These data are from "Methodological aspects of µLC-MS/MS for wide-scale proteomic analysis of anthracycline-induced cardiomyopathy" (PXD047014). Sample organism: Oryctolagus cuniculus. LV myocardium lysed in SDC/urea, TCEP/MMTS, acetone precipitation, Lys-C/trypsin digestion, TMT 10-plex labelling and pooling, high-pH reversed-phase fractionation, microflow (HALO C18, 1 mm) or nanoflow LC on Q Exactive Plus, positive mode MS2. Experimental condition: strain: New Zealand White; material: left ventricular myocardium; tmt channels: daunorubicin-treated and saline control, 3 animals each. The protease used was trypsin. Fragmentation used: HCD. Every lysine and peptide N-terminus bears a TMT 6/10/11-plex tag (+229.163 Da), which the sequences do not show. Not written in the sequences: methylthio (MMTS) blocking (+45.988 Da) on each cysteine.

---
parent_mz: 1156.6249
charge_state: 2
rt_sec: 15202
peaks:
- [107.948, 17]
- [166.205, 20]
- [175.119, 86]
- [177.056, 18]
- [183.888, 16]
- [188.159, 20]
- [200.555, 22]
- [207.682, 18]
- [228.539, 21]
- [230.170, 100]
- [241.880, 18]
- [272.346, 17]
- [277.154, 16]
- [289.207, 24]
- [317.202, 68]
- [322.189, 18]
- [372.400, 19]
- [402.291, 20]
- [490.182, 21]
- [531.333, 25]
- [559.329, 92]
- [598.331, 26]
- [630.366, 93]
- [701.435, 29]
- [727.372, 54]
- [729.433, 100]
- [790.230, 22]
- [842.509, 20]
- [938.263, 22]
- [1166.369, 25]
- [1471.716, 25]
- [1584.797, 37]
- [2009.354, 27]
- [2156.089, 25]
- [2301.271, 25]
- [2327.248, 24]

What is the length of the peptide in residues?
18 residues long.

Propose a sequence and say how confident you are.
SLEAVITNLTQGEEYLFR
P(correct): 99%

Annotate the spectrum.
tag ion 230.17 | b5 729.43 | b4 630.37 | b3 559.33 | y1 175.12 | b1 317.20 | y5 727.37 | a5 701.44 | y4 598.33 | a3 531.33 | a1 289.21 | b6 842.51 | a2 402.29 | y2 322.19 | int YL 277.15